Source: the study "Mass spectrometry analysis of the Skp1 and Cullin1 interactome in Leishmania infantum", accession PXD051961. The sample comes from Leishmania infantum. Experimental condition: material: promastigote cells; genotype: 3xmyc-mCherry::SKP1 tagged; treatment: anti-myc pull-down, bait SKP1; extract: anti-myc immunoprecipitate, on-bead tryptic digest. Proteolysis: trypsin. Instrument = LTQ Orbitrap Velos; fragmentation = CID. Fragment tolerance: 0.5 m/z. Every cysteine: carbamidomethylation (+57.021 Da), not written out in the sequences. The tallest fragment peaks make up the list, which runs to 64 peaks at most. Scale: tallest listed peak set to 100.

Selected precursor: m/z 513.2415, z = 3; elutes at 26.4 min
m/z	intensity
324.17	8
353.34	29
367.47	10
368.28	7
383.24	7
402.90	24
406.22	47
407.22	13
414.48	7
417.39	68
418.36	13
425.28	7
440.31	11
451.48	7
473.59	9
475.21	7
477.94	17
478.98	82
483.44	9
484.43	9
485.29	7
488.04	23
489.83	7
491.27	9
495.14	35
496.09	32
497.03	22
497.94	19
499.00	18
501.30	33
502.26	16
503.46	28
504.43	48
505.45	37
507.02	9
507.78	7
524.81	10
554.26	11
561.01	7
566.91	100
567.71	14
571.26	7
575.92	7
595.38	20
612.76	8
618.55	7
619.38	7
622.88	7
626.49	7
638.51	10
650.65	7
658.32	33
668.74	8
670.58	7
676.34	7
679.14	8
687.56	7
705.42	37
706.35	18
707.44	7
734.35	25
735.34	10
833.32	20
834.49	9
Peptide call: HGFDGGYVWLGDSK, fairly confident
PTMs: none
Formula: C71H96N18O21
Mass error: +1.9 ppm
Cleavages seen: 5 of 13
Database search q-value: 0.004
Protein: Large ribosomal subunit protein uL3m (LINF_290005200, A0A6L0XNB9)
Position in protein: 255-268
Observed mass: 1536.703 Da
Order taken from the database: H1-G6, W9-L10, D12-K14
Explained peaks: 406.22 (y4), 705.42 (y6), 353.34 (y6^2), 402.90 (y7^2), 571.26 (b6), 734.35 (b7), 833.32 (b8), 417.39 (b8^2), 566.91 (b10^2), 595.38 (b11^2), 324.17 (b3-H2O), 501.30 (b9-H2O^2 or y5-H2O), 407.22 (y4+i), 706.35 (y6+i), 735.34 (b7+i), 834.49 (b8+i)